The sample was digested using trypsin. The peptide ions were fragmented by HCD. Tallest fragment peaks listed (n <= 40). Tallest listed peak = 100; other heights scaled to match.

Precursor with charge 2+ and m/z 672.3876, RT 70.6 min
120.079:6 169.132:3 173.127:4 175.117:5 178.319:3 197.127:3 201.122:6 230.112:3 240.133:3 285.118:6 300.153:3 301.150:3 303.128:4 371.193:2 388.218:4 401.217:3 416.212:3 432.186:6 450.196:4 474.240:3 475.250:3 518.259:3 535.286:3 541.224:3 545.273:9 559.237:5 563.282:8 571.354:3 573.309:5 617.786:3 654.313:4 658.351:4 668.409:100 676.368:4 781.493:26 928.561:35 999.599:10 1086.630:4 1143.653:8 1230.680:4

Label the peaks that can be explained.
175.117 is y(1)+ +R, 571.354 is y(5)+, 668.409 is y(6)+ +P, 781.493 is y(7)+ +L, 928.561 is y(8)+ +F, 999.599 is y(9)+ +A, 1086.630 is y(10)+ +S, 1143.653 is y(11)+ +G, 1230.680 is y(12)+ +S, 201.122 is b(2)+ +LS, 416.212 is b(5)+ +GSA, 563.282 is b(6)+ +F, 676.368 is b(7)+ +L, 240.133 is b(3)-H2O+, 545.273 is b(6)-H2O+, 658.351 is b(7)-H2O+, 173.127 is a(2)+, 388.218 is a(5)+, 535.286 is a(6)+, 169.132 is internal PV-CO, 197.127 is internal PV, 303.128 is internal SGSA, 120.079 is imm F

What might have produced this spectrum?
LSGSAFLPSPVIR
P(correct): 0.99

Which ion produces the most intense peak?
The annotation at m/z 668.409 is y(6)+, which stands for the last 6 residues (PSPVIR), charge 1+.

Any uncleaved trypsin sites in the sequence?
There are none.

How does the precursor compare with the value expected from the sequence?
From the calculated m/z, 672.3877, an error of -0.2 ppm follows.

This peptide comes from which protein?
Putative ATP-binding cassette ABC transporter (FGENESH: predicted gene_6.318, A0A0K3CG85, Rhodotorula toruloides), residues 856 to 868 (other genes whose proteins hold it: 2).